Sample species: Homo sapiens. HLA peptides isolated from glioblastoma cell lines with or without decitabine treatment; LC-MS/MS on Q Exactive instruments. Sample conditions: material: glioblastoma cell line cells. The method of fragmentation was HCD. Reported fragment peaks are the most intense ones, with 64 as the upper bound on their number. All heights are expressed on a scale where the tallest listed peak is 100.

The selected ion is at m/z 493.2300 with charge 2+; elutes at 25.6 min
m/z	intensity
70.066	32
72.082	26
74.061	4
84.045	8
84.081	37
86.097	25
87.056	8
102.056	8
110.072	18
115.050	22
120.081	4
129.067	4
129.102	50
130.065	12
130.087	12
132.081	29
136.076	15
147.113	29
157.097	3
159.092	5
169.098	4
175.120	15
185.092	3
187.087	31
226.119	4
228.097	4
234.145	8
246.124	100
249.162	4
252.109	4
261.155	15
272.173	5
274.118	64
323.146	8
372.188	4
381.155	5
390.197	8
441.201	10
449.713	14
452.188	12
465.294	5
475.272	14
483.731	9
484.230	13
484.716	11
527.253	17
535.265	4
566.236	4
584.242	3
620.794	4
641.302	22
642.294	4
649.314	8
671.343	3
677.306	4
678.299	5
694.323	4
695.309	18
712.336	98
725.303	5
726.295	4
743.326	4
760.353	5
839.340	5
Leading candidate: SWANHENK (secure, 99%)
Elemental formula: C42H60N14O14
Monoisotopic mass: 984.4413 Da
Error: +4.2 ppm
Matched intensity: 63%
Backbone bonds with an ion: 7 of 7
Protein's organism: Homo sapiens
Stretches of unproven order: none
Marked peaks:
  84.045 immonium E-H2O
  84.081 immonium K-NH3
  87.056 immonium N
  102.056 immonium E
  110.072 immonium H
  129.102 y1-H2O
  130.087 y1-NH3
  147.113 y1
  159.092 immonium W
  246.124 a2
  252.109 internal-NH
  261.155 y2
  274.118 b2
  323.146 internal-ANH
  372.188 y3-H2O
  390.197 y3
  441.201 y7-NH3++
  449.713 y7++
  452.188 internal-ANHE
  484.716 p-NH3++
  527.253 y4
  641.302 y5
  694.323 y6-H2O
  695.309 y6-NH3
  712.336 y6
  725.303 b6
  839.340 b7